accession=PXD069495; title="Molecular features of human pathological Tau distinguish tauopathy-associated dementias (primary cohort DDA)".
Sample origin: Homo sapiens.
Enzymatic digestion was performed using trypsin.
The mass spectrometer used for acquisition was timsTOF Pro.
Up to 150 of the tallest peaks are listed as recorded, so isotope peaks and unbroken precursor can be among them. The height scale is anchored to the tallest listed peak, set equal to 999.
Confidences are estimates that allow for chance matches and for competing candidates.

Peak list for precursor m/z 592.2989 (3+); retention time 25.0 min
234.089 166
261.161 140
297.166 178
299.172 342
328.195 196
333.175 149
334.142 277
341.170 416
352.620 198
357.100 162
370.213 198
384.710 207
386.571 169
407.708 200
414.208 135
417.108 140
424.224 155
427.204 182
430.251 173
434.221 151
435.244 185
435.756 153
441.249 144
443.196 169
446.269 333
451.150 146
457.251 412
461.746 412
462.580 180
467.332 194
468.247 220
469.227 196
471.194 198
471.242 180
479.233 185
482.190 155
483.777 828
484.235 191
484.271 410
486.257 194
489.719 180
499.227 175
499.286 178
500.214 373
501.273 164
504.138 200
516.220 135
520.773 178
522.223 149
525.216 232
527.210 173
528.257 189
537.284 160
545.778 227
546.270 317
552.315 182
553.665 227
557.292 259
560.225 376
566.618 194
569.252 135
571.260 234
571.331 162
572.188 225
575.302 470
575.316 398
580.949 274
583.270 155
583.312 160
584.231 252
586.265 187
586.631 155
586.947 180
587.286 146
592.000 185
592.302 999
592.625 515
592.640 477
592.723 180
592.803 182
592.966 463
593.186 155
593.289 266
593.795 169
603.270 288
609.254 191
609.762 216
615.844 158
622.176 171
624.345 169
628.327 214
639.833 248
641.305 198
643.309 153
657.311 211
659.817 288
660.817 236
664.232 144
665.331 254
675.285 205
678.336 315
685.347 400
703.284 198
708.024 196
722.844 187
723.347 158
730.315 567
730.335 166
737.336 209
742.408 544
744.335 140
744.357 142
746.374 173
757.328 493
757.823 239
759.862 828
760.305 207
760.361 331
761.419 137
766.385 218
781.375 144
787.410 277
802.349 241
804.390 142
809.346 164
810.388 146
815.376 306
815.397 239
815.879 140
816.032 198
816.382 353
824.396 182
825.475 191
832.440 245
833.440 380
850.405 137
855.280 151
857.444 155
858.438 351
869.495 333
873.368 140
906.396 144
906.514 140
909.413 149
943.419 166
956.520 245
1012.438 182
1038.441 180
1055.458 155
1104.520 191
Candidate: KQAELDEEEKEIDAK
Confidence in the match: near certain, 98%
Formula: C74H123N19O31
Calculated monoisotopic mass: 1773.8632 Da
Explained intensity: 15%
Backbone bonds with an ion: 10 of 14
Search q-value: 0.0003
Measured neutral mass: 1773.875 Da
Residues the ladder does not order: K1-Q2, E9-K10, D13-K15
Explained peaks: 328.195: b3 | 333.175: y3 | 407.708: b7^2 | 446.269: y4 | 552.315: b5-H2O | 557.292: y5-H2O | 575.302: y5 | 603.270: y10^2 | 659.817: y11^2 | 685.347: b6 | 759.862: y13^2 | 760.361: y13^2 iso1 | 815.376: y14-NH3^2 | 815.397: y7-NH3 | 815.879: y14-NH3^2 iso1 | 832.440: y7 | 943.419: b8 | 1055.458: b9-NH3